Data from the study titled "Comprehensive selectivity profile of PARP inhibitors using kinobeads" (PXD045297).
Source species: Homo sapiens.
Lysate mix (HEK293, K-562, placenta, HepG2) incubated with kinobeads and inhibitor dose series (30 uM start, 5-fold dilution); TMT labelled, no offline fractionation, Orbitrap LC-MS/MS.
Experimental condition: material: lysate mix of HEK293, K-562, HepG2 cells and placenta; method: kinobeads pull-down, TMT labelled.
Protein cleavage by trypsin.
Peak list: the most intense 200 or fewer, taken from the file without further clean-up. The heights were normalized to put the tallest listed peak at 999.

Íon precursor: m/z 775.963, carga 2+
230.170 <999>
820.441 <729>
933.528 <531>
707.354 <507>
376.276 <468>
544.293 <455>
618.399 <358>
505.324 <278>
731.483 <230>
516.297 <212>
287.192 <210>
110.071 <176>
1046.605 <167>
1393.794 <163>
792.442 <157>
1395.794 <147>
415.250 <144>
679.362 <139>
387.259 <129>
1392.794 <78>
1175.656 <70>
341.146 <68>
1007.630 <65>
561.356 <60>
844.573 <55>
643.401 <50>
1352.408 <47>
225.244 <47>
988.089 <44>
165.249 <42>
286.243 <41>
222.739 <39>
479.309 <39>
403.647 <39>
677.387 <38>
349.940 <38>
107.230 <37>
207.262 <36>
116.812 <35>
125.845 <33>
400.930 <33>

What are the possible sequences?
(tmt)-GQEYLILEK(tmt)
Est. probability: 99%

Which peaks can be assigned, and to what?
whole tag at 230.170 | b_5 at 820.441 | b_6 at 933.528 | b_4 at 707.354 | y_1 at 376.276 | b_3 at 544.293 | y_3 at 618.399 | y_2 at 505.324 | y_4 at 731.483 | a_3 at 516.297 | b_1 at 287.192 | b_7 at 1046.605 | a_5 at 792.442 | b_2 at 415.250 | a_4 at 679.362 | a_2 at 387.259 | b_8 at 1175.656 | y_6 at 1007.630 | y_5 at 844.573